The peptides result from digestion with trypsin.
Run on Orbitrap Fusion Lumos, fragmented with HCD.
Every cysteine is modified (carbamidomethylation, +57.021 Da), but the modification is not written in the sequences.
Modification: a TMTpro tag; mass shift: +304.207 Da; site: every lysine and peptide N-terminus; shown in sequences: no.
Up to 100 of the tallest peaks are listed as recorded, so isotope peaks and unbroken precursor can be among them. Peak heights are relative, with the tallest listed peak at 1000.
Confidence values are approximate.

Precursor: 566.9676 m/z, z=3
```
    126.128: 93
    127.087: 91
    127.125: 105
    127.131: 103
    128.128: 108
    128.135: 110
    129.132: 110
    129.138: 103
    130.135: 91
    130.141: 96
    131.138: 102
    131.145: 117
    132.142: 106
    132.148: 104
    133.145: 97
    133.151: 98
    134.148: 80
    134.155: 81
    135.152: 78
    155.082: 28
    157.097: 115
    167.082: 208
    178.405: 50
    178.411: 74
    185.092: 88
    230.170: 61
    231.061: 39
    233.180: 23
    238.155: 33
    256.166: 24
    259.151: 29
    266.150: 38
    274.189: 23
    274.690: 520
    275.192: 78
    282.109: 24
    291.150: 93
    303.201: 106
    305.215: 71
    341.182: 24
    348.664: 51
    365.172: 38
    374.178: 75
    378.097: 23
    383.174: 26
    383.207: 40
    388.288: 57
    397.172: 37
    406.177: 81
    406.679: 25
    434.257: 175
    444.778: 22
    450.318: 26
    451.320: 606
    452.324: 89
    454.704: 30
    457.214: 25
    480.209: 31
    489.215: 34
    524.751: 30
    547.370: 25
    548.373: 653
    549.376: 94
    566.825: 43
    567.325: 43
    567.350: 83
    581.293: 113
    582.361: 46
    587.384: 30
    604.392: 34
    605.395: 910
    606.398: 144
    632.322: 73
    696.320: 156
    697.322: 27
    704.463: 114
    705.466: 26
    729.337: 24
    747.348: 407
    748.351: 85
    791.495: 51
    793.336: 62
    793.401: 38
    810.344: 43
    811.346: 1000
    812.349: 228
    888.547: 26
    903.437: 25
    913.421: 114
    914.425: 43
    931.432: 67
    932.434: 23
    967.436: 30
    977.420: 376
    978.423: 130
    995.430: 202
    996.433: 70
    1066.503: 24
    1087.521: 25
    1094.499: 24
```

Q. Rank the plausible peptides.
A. EM[+15.9949]DDPSVGPK
Est. probability: 0.99

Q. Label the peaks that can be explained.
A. 126.128 = reporter, 127.087 = int. GP-28, 127.125 = reporter, 127.131 = reporter, 128.128 = reporter, 128.135 = reporter, 129.132 = reporter, 129.138 = reporter, 130.135 = reporter, 130.141 = reporter, 131.138 = reporter, 131.145 = reporter, 132.142 = reporter, 132.148 = reporter, 133.145 = reporter, 133.151 = reporter, 134.148 = reporter, 134.155 = reporter, 135.152 = reporter, 155.082 = int. GP, 157.097 = int. VG, 167.082 = int. PS-18, 185.092 = int. PS, 231.061 = int. DD, 274.690 = y2^2, 275.192 = y2^2 M+1, 303.201 = y3^2, 305.215 = intact tag, 341.182 = int. PSVG, 378.097 = int. M[+15.9949]DD, 434.257 = b1, 444.778 = y6^2, 451.320 = y1, 452.324 = y1 M+1, 548.373 = y2, 549.376 = y2 M+1, 581.293 = b2, 587.384 = y3-18, 605.395 = y3, 606.398 = y3 M+1, 632.322 = b3-64, 696.320 = b3, 697.322 = b3 M+1, 704.463 = y4, 705.466 = y4 M+1, 747.348 = b4-64, 748.351 = b4-64 M+1, 791.495 = y5, 793.336 = b4-18, 811.346 = b4, 812.349 = b4 M+1, 888.547 = y6, 931.432 = b6-64, 932.434 = b6-64 M+1, 967.436 = a6, 977.420 = b6-18, 978.423 = b6-18 M+1, 995.430 = b6, 996.433 = b6 M+1, 1066.503 = a7, 1087.521 = b8-64, 1094.499 = b7

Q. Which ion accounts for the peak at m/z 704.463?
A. The signal at m/z 704.463 corresponds to y4, namely the last 4 residues (VGPK), charge 1+.

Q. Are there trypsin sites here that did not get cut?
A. Missed sites: 0.

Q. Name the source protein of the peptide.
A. Splicing factor 3B subunit 2 (SF3B2, Q13435), residues 259 to 268.